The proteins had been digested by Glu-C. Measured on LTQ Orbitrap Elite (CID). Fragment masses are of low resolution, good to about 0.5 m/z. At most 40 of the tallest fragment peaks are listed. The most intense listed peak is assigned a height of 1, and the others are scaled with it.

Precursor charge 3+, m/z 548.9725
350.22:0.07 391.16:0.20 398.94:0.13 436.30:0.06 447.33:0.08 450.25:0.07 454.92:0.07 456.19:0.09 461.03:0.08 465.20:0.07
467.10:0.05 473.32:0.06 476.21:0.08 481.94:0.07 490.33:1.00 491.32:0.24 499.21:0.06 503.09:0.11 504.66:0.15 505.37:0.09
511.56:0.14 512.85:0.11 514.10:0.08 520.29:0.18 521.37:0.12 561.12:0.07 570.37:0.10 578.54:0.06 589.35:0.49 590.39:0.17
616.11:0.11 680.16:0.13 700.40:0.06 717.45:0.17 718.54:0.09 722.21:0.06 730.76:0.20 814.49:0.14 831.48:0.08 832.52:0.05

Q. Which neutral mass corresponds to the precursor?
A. Using (m/z − 1.00728) × 3, the mass is 1643.896 Da.

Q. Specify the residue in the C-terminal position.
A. D (aspartate).

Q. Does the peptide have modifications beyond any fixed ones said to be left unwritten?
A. No modifications to list.

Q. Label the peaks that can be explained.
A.
- 391.16: y(3)
- 398.94: b(8)-H2O 2+
- 490.33: y(4)
- 491.32: y(4) M+1
- 578.54: b(11) 2+
- 589.35: y(5)
- 590.39: y(5) M+1
- 616.11: y(11) 2+
- 680.16: y(12) 2+
- 700.40: y(6)-NH3
- 717.45: y(6)
- 718.54: y(6) M+1
- 730.76: y(13) 2+
- 814.49: b(8)
- 831.48: y(7)
- 832.52: y(7) M+1

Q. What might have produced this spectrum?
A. ANTKKSAINQVVTRD
Probability correct: 0.99

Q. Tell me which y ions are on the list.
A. y3, y4, y5, y6, y7, y11, y12 and y13.